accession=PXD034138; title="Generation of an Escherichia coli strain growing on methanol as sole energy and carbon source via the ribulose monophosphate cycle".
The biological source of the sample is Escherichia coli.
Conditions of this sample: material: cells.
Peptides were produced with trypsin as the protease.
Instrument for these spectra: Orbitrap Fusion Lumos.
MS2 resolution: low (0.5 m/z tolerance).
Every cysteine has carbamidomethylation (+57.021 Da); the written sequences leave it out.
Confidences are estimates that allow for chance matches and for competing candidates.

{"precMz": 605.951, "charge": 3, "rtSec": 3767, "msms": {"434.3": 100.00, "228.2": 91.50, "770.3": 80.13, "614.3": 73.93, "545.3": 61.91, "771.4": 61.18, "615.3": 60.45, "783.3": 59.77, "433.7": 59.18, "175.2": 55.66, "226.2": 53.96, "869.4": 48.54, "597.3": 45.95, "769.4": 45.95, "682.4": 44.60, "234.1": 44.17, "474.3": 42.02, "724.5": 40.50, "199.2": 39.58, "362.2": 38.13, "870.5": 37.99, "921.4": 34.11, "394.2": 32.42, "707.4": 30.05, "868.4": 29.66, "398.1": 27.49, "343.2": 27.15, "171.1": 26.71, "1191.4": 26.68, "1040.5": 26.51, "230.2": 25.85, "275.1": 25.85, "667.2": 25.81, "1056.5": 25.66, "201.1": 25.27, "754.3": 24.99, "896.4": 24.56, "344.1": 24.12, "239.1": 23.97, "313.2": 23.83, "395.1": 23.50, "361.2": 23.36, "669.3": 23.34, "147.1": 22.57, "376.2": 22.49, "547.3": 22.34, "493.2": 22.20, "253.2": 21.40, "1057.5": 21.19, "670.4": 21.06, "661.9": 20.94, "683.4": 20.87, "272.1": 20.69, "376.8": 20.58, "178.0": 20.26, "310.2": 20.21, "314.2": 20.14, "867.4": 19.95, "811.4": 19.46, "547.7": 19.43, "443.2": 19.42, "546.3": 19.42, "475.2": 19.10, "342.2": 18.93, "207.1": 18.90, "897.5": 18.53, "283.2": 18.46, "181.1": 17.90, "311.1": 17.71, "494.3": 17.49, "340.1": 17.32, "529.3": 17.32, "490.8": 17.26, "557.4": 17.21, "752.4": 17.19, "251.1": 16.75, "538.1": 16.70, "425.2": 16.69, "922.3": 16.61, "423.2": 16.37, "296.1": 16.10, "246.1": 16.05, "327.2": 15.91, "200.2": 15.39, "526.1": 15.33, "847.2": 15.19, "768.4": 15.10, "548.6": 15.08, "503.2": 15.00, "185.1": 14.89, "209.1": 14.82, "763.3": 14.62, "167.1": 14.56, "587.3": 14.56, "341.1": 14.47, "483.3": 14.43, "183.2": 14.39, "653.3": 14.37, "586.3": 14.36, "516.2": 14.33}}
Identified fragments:
ion	m/z
y1 +R	175.2
y2 +W	361.2
y3 +L	474.3
y4 +A	545.3
y5 +H	682.4
y6 +T	783.3
y7 +L	896.4
y8 +C	1056.5
y12(2+)	707.4
b3 +GGC	275.1
y2-H2O	343.2
b5-NH3	443.2
y4 M+1	546.3
y5 M+1	683.4
y8 M+1	1057.5
Potential peptides:
* GGCQGGDKCLTHALWR	99%
Monoisotopic mass: 1814.8305 Da
Share of listed intensity explained: 18%
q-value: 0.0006
Taxon: Escherichia coli
Precursor neutral mass: 1814.831 Da